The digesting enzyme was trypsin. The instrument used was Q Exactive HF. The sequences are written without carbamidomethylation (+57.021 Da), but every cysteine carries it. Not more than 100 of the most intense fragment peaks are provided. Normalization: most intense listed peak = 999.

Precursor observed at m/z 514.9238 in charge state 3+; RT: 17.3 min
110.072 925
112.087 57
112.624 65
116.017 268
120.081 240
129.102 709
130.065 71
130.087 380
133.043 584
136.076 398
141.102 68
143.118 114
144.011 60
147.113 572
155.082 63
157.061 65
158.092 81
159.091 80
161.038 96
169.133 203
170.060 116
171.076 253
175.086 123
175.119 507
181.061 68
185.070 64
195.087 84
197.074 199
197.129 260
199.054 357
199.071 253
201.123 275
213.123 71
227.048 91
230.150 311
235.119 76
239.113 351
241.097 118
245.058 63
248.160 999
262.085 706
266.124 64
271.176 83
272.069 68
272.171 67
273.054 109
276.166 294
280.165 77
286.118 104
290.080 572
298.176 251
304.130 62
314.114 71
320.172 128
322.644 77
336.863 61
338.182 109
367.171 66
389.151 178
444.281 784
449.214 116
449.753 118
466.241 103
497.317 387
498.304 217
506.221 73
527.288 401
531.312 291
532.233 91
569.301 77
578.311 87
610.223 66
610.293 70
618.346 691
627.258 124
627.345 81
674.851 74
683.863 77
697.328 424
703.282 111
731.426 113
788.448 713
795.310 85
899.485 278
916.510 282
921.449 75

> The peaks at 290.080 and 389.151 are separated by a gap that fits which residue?
The separation is 99.071, consistent with valine (V) at residue mass 99.068.

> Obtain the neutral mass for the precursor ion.
Result 1541.750 Da; calc: (m/z − 1.00728) × 3.

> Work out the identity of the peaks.
immonium H (110.072), y1-H2O (129.102), y1-NH3 (130.087), a1 (133.043), y1 (147.113), PV-CO internal (169.133), PV internal (197.129), VT internal (201.123), y2-H2O (230.150), TH internal (239.113), y2 (248.160), a2 (262.085), HQ internal (266.124), b2-H2O (272.069), PVT-H2O internal (280.165), b2 (290.080), PVT internal (298.176), VTH-H2O internal (320.172), VTH internal (338.182), THQ internal (367.171), b3 (389.151), y4 (444.281), y9-H2O++ (449.753), VTHQ internal (466.241), y10++ (527.288), y5 (531.312), y11-NH3++ (569.301), y6 (618.346), b5 (627.258), y12++ (627.345), y7 (731.426), y8 (788.448), b7-NH3 (795.310), y9-NH3 (899.485), y9 (916.510)

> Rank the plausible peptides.
CEVTHQGLSSPVTK, firm

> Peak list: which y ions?
y1, y2, y4, y5, y6, y7, y8, y9, y10 and y12.

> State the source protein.
Immunoglobulin kappa constant (IGKC, P01834), residues 87 to 100 (shared; other genes: 1).

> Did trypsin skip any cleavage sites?
Zero.

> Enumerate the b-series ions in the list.
b2, b3 and b5.